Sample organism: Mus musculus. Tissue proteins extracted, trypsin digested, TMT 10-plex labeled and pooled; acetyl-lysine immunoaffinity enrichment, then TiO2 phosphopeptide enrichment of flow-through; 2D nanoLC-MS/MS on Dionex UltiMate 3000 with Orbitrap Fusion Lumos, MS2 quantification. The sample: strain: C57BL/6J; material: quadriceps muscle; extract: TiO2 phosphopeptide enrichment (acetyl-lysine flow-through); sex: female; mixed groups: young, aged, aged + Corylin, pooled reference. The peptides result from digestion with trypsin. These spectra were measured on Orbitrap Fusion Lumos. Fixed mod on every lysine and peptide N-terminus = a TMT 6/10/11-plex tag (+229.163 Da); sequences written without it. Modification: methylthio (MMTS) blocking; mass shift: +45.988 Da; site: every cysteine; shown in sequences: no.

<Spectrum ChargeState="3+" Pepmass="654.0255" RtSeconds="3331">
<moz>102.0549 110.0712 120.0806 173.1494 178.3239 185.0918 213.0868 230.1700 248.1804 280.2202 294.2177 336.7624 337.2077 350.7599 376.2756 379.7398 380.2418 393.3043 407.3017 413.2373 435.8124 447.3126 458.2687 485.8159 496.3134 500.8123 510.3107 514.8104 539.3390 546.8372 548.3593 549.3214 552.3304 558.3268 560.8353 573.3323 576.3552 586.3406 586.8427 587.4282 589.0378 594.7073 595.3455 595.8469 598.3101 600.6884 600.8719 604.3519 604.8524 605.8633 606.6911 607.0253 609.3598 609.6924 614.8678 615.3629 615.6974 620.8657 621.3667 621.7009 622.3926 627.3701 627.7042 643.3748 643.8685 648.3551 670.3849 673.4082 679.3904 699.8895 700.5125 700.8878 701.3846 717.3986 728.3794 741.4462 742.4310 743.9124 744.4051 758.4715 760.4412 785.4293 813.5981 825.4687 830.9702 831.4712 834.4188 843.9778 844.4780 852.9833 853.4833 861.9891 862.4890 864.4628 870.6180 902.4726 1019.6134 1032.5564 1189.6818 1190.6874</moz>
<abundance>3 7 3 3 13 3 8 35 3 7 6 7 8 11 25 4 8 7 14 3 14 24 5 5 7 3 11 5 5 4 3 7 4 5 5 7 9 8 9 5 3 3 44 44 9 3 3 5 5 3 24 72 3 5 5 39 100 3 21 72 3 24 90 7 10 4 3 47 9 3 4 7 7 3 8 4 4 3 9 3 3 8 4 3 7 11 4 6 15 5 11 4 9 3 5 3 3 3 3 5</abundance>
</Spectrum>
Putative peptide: KLLGCTS[Phospho]PEAK
Confidence: 90%
Other contenders: KLLGCT[Phospho]SPEAK - 10%
PTMs: phosphorylation on S7
Mass error: +0.2 ppm
Intensity explained: 32%
Backbone bonds with an ion: 10 of 10
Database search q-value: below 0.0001
Taxon: Mus musculus
Precursor neutral mass: 1959.055 Da
Order not fixed by the main ion series: none
Ion assignments under the best match: 102.0549 is imm E | 230.1700 is cleaved tag | 294.2177 is b1++ | 337.2077 is y4++ | 350.7599 is b2++ | 376.2756 is y1+ | 407.3017 is b3++ | 435.8124 is b4++ | 447.3126 is y2+ | 510.3107 is b5++ | 560.8353 is b6++ | 576.3552 is y3+ | 587.4282 is b1+ | 595.3455 is b7-H3PO4++ | 595.8469 is b7-H3PO4++ M+1 | 621.3667 is p-H3PO4+++ | 643.8685 is b8-H3PO4++ | 648.3551 is p-NH3+++ | 673.4082 is y4+ | 700.5125 is b2+ | 742.4310 is y5-H3PO4+ | 743.9124 is b10-H3PO4++ | 813.5981 is b3+ | 870.6180 is b4+ | 1019.6134 is b5+ | 1189.6818 is b7-H3PO4+ | 1190.6874 is b7-H3PO4+ M+1